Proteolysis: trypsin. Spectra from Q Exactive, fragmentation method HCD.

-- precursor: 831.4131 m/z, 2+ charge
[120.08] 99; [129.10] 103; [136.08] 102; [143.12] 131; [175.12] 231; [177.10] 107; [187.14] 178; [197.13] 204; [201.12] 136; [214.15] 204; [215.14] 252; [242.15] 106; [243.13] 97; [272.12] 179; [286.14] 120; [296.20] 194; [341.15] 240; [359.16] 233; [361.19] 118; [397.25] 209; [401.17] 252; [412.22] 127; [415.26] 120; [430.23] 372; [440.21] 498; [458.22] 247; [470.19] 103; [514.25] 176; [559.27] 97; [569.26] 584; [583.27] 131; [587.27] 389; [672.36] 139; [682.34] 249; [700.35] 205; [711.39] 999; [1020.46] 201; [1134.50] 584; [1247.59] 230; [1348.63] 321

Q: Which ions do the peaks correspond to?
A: {"y1 +R": 175.12, "y2 +W": 361.19, "y7": 1020.46, "y8 +N": 1134.50, "y9 +I": 1247.59, "y10 +T": 1348.63, "b2 +IT": 215.14, "b4 +VT": 415.26, "b2-H2O": 197.13, "b3-H2O": 296.20, "b4-H2O": 397.25, "a2": 187.14}

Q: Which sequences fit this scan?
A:
* ITVTINC(+57.02)EQELWR (confidence 0.90)

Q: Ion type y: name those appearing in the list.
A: y1, y2, y7, y8, y9 and y10.

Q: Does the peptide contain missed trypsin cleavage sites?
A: No, none.

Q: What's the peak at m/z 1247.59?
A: m/z 1247.59 = y9; the last 9 residues (INCEQELWR), charge 1+.

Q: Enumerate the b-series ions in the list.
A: b2 and b4.